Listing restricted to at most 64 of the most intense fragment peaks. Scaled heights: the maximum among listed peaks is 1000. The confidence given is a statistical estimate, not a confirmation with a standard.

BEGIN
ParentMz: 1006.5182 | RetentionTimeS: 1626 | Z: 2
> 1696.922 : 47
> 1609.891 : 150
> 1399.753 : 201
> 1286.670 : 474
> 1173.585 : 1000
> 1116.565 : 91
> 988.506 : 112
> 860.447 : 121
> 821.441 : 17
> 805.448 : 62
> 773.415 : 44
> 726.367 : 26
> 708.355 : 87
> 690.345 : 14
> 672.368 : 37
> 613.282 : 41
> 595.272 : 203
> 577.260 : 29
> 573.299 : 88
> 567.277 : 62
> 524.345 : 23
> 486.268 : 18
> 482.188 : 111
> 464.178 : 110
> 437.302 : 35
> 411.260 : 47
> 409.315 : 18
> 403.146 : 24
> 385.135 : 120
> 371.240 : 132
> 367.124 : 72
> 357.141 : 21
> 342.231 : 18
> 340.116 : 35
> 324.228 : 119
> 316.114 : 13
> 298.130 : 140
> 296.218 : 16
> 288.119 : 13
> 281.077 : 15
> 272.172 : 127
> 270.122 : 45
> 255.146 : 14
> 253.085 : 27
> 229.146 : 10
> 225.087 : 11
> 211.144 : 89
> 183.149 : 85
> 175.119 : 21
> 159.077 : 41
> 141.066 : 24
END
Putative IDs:
  EE[+57.0215]SPLLIGQQSTVSDVPR - 0.30
  [+57.0215]-EESPLLIGQQSTVSDVPR - 0.25
  E[+57.0215]ESPLLIGQQSTVSDVPR - 0.25
Localization is not certain.
Precursor neutral mass: 2011.022 Da
Peaks accounted for for the leading candidate:
- y1, 175.119
- int. PL-CO, 183.149
- int. PL, 211.144
- y2-NH3, 255.146
- y2, 272.172
- a2, 288.119
- b2, 316.114
- int. PLL, 324.228
- y3, 371.240
- b3-H2O, 385.135
- b3, 403.146
- int. SPLL, 411.260
- b4-H2O, 482.188
- y4, 486.268
- y5, 573.299
- b5-H2O, 595.272
- b5, 613.282
- y6, 672.368
- b6-H2O, 708.355
- b6, 726.367
- y7, 773.415
- y15++, 805.448
- b7-H2O, 821.441
- y8, 860.447
- y9, 988.506
- y10, 1116.565
- y11, 1173.585
- y12, 1286.670
- y13, 1399.753
- y15, 1609.891
- y16, 1696.922

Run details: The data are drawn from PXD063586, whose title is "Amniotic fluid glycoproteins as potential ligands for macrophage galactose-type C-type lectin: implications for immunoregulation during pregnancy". The material is from Homo sapiens. Sample details: material: amniotic fluid. Enzyme used for proteolysis: trypsin. The spectra were recorded on Orbitrap Exploris 480.